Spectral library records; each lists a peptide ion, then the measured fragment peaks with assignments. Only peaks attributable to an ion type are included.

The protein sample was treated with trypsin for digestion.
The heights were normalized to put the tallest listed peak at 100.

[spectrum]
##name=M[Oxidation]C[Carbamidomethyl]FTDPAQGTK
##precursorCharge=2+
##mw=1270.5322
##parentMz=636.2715
ProductMz  height     label
101.071    9          immonium Q
120.081    42         immonium F
129.102    100        y1-18
130.086    10         y1-17
133.043    5          immonium C(cam)
147.113    35         y1
230.149    5          y2-18
305.182    9          y3
308.073    26         b2
391.144    10         b3-64
455.142    18         b3
601.330    62         y6
716.361    6          y7
817.405    20         y8
964.472    28         y9
Confidence: almost certain, 99%

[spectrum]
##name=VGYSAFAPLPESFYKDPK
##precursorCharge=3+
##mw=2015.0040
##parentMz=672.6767
ProductMz  height     label
147.113    19         y1
157.097    8          b2
226.155    14         y2-18
244.166    100        y2
306.144    16         int SAF
308.124    6          int GYS
320.160    6          b3
377.182    6          int SAFA
555.779    14         y9(2+)
660.844    14         y11(2+)
797.425    10         y6
848.927    6          y15(2+)
884.449    7          y7
1110.547   34         y9
1320.686   25         y11
Confidence: almost certain, 99%